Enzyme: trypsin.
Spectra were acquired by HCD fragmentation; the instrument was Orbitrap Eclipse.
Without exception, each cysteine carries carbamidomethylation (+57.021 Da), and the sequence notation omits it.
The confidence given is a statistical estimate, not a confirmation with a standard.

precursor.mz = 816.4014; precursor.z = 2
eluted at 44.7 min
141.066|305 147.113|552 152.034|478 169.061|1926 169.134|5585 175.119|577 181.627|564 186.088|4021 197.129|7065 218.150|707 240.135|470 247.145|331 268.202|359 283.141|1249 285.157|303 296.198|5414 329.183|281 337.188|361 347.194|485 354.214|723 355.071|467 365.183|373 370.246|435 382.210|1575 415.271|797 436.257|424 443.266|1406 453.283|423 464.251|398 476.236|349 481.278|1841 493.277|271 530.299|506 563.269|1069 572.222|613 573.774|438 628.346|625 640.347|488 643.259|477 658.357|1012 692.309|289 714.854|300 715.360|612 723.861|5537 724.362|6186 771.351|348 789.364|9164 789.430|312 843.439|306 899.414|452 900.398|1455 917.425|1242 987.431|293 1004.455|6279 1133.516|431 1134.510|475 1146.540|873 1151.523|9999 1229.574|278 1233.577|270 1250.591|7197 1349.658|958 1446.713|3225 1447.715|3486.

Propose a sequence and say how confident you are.
GQPVVFSQPESEEAK, very strong

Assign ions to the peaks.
{"y1": 147.113, "b2-NH3": 169.061, "int PV-CO": 169.134, "b2": 186.088, "int PV": 197.129, "y2": 218.150, "int VF": 247.145, "b3": 283.141, "int PVV": 296.198, "y3-H2O": 329.183, "y3": 347.194, "a4": 354.214, "b4-NH3": 365.183, "b4": 382.210, "int PVVF": 443.266, "a5": 453.283, "b5-NH3": 464.251, "y4": 476.236, "b5": 481.278, "int PVVFS": 530.299, "y5": 563.269, "int PESEE": 572.222, "b6": 628.346, "int PESEEA": 643.259, "int PVVFSQ": 658.357, "y6": 692.309, "y13-H2O^2": 714.854, "y13^2": 723.861, "y13^2 M+1": 724.362, "y7-H2O": 771.351, "y7": 789.364, "b8": 843.439, "y8-H2O": 899.414, "y8-NH3": 900.398, "y8": 917.425, "y9-NH3": 987.431, "y9": 1004.455, "y10-H2O": 1133.516, "y10-H2O M+1": 1134.510, "y10": 1151.523, "y11": 1250.591, "y12": 1349.658, "y13": 1446.713, "y13 M+1": 1447.715}

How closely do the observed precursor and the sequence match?
That is an error of +2.7 ppm, since the calculated m/z is 816.3992.

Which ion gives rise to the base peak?
The peak at m/z 1151.523 belongs to y10, i.e. the last 10 residues (FSQPESEEAK), charge 1+.